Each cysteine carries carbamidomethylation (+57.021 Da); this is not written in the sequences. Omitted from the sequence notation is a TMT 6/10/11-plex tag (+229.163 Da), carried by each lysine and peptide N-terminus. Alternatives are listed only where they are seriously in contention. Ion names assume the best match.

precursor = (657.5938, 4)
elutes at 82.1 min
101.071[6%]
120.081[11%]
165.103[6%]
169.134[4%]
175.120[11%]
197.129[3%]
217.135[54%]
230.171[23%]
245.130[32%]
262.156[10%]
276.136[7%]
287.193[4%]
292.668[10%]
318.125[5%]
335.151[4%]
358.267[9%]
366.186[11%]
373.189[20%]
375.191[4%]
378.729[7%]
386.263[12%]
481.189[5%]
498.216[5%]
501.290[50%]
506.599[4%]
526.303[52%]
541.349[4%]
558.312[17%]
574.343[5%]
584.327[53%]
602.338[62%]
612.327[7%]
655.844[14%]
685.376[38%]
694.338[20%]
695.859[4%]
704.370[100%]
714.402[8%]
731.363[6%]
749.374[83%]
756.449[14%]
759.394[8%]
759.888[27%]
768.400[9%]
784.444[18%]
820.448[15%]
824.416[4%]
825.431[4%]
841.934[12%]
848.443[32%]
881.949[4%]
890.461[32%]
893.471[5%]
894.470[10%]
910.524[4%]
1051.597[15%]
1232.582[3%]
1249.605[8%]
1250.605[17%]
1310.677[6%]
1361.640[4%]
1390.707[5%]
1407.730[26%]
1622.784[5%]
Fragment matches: y1 +R 175.12; y2 +C 335.15; y3 +Y 498.22; y5 +PV 694.34; y6 +K 1051.60; y6 2+ 526.30; y8 2+ +GD 612.33; y9 +S 1310.68; y9 2+ 655.84; y10 +P 1407.73; y10 2+ 704.37; y11 2+ +Q 768.40; y12 2+ +F 841.93; y13 2+ +P 890.46; b1 +G 287.19; b2 +V 386.26; b3 +D 501.29; b4 +T 602.34; b5 +M[+15.9949] 749.37; b6 +V 848.44; y2-NH3 318.13; y3-NH3 481.19; y10-NH3 1390.71; y10-NH3 2+ 695.86; y11-H2O 2+ 759.39; y11-NH3 2+ 759.89; y13-NH3 2+ 881.95; b4-H2O 584.33; b5-CH4SO 685.38; b5-H2O 731.36; b6-CH4SO 784.44; a2 358.27; a4 574.34; a6 820.45; internal VP-CO 169.13; internal VP 197.13; internal PF-CO 217.14; internal PF 245.13; internal FQ 276.14; internal PFQ 373.19; internal PSGDK 714.40; immonium Q 101.07; immonium F 120.08; intact tag 230.17
ID: GVDTM[+15.9949]VPFQPSGDKPVYCR [near certain]
Modified residues: oxidation on M5; Elemental formula: C110[13C]8H185N27[15N]2O34S2; Theoretical neutral mass: 2626.3289 Da; Matched intensity: 86%; Bond coverage: 16 of 18; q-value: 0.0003; Protein: Uncharacterized protein (Dhaf_0281, B8G0T0); Measured neutral mass: 2626.346 Da; Cleavage: one end was not made by the enzyme; Order taken from the database: G12-D13, P15-V16

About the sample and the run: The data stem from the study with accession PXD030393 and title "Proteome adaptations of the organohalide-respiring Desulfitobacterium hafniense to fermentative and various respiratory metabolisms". The sample was obtained from Desulfitobacterium hafniense DCB-2. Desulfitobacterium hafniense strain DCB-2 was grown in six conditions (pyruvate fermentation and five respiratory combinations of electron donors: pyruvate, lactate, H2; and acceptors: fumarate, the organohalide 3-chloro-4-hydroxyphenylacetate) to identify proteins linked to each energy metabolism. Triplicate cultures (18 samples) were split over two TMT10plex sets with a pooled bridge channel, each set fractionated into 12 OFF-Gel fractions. The sample: strain: DCB-2; material: cells; extract: OFF-Gel peptide fraction; fraction: 06. Digested with trypsin. Precursors were fragmented using HCD; instrument: Orbitrap Fusion Lumos.